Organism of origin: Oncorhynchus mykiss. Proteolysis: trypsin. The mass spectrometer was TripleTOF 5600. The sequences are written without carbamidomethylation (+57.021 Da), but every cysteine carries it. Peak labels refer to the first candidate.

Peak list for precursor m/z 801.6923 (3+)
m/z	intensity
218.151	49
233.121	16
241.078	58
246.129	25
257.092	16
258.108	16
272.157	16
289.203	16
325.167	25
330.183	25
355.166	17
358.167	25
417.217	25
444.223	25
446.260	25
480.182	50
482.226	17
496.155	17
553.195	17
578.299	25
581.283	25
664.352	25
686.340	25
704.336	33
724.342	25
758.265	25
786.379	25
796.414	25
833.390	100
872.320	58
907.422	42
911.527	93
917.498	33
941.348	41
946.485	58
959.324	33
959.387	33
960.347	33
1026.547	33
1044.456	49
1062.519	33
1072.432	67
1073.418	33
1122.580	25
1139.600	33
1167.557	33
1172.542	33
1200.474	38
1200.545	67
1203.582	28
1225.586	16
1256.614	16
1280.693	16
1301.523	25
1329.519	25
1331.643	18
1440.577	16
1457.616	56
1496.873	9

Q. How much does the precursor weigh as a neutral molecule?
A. 2402.055 Da = 3 × (m/z − 1.00728).

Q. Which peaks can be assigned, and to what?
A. 218.151: y2 +AK, 446.260: y4 +VE, 704.336: y6 +EE, 833.390: y7 +E, 946.485: y8 +L, 1203.582: y10 +EQ, 1331.643: y11 +Q, 758.265: b6, 872.320: b7 +N, 480.182: b8^2 +S, 1072.432: b9 +L, 1200.474: b10 +Q, 1329.519: b11 +E, 1457.616: b12 +Q, 686.340: y6-H2O, 941.348: b8-H2O, 1440.577: b12-NH3

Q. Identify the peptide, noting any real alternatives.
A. [Gln->pyro-Glu]-QMEDDRNSLQEQLEEEVEAK [firm, 99%]